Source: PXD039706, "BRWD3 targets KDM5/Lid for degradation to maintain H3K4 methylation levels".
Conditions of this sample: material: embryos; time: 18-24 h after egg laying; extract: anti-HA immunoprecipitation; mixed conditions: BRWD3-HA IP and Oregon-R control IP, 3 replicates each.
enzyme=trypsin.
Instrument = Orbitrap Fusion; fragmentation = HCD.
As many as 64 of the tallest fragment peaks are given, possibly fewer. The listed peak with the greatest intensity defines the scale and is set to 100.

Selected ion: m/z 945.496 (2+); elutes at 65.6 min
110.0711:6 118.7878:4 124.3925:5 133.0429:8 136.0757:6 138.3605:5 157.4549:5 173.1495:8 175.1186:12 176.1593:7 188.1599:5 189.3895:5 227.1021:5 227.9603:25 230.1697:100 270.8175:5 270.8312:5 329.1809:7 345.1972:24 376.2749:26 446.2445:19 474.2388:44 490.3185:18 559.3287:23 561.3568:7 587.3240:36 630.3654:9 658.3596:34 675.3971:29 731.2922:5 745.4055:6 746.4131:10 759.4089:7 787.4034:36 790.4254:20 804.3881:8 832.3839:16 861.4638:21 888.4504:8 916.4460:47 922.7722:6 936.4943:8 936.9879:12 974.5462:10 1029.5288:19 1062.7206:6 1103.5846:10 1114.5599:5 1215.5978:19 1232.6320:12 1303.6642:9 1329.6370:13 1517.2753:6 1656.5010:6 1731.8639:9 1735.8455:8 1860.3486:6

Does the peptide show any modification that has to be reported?
Yes. On the peptide: a TMT 6/10/11-plex tag on the N-terminus, deamidation on N9 and a TMT 6/10/11-plex tag on K13.

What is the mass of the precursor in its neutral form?
1888.977 Da [(m/z − 1.00728) × 2].

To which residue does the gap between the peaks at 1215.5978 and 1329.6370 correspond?
The gap equals 114.0392 and corresponds to asparagine (N), which has a residue mass of 114.0429.

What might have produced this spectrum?
[+229.1629]-DELAEEIAN[+0.9840]NANK[+229.1629]
ID confidence: 0.99

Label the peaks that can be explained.
ion	m/z
cleaved tag	230.1697
b1	345.1972
y1	376.2749
a2	446.2445
b2	474.2388
y2	490.3185
a3	559.3287
y3	561.3568
b3	587.3240
a4	630.3654
b4	658.3596
y4	675.3971
a5	759.4089
b5	787.4034
y5	790.4254
y6	861.4638
a6	888.4504
b6	916.4460
precursor-H2O^2	936.4943
precursor-NH3^2	936.9879
y7	974.5462
b7	1029.5288
y8	1103.5846
b9	1215.5978
y9	1232.6320
y10	1303.6642
b10	1329.6370